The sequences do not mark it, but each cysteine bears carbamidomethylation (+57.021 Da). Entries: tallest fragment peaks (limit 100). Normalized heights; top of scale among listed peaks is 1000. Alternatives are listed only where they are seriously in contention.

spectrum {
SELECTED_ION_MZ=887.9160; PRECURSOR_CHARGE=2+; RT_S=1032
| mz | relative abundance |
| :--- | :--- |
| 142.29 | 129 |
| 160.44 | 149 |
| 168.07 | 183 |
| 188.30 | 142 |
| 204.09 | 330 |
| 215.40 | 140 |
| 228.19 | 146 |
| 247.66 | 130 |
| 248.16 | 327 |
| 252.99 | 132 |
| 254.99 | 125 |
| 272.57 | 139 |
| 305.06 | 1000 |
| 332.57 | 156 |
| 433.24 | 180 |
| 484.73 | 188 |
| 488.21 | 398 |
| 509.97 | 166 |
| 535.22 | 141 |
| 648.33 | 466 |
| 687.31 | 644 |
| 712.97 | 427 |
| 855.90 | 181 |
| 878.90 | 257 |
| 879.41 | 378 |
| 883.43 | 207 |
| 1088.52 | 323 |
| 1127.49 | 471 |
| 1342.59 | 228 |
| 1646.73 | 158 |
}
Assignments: 248.16 is y2 +TK; 433.24 is y4 +GQ; 648.33 is y6 +SQ; 1088.52 is y10; 488.21 is b4; 687.31 is b7 +AGA; 883.43 is b9 +PV; 1127.49 is b11 +ED; 1342.59 is b13 +SQ; 878.90 is precursor-H2O²⁺; 879.41 is precursor-NH3²⁺
Interpretation: SREDAGAPVEDSQGQTK (90%)
PTMs: none
Elemental formula: C70H115N23O31
Monoisotopic mass: 1773.8129 Da
Bond coverage: 6 of 16
Neutral mass: 1773.817 Da
Specificity: one end was not made by the enzyme

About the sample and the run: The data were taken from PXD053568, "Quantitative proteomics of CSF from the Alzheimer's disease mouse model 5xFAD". Sample species: Mus musculus. Conditions of this sample: material: cerebrospinal fluid. Protein cleavage by trypsin. Fragmentation: HCD; instrument: Q Exactive HF.